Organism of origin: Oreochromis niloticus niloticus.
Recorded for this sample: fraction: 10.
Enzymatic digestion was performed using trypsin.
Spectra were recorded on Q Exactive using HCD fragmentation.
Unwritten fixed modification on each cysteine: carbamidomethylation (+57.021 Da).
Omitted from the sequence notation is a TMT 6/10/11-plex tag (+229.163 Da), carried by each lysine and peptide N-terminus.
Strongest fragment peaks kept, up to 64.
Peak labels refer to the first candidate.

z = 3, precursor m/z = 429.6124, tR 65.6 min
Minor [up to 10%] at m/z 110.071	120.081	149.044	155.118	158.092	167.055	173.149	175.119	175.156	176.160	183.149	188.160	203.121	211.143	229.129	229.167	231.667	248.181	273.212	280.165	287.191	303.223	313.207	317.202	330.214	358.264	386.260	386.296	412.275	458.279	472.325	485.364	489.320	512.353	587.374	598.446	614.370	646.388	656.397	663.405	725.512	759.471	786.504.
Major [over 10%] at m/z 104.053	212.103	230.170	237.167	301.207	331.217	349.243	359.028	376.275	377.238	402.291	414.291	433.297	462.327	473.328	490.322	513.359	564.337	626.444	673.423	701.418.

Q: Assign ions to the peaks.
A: 473.33 (y2), 490.32 (b2), 376.28 (y1), 230.17 (intact tag), 377.24 (b1), 701.42 (b4), 237.17 (y2++), 212.10 (internal-PN), 349.24 (a1), 462.33 (a2), 673.42 (a4), 183.15 (internal-IP-CO), 587.37 (b3), 120.08 (Imm-F), 211.14 (internal-IP), 358.26 (y1-H2O)

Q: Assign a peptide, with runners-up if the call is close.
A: FIPNLPK
Reliability: very likely

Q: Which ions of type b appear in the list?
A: b1, b2, b3 and b4.